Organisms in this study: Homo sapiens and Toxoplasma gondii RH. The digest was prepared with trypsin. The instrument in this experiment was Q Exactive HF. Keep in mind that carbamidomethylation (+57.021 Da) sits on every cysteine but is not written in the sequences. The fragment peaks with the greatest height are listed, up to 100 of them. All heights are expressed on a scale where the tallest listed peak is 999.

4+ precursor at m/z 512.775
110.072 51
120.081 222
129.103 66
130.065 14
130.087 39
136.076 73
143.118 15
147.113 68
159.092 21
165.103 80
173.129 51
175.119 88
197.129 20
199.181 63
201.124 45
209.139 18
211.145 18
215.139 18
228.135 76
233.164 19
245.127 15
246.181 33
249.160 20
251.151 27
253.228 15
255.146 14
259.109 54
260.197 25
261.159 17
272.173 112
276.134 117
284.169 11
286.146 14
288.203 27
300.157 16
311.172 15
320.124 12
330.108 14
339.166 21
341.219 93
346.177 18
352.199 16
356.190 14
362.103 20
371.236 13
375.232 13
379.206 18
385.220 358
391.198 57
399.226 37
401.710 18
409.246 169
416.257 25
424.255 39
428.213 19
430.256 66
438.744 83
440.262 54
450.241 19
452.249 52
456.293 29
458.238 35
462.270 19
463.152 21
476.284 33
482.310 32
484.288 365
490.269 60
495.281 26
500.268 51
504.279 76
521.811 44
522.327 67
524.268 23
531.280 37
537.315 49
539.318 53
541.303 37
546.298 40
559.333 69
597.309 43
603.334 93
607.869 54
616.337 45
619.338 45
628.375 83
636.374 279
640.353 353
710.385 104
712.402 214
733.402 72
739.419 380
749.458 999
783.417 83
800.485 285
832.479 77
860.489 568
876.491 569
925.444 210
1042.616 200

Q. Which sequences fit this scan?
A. {"RLDVIDMDTIHVTNLHR": 0.99}

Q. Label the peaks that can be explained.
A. 110.072 is immonium H, 175.119 is y1, 352.199 is int(TIH), 362.103 is int(DMD), 385.220 is b3, 438.744 is y7++, 456.293 is a4, 463.152 is int(DMDT), 484.288 is b4, 495.281 is y8++, 640.353 is y5, 712.402 is b6, 739.419 is y6, 876.491 is y7
Probable co-eluting peptide: FQINIYVK, 2+, precursor 512.80. Ions: 147.113 is y1, 246.181 is y2, 276.134 is b2, 409.246 is y3, 522.327 is y4, 636.374 is y5, 749.458 is y6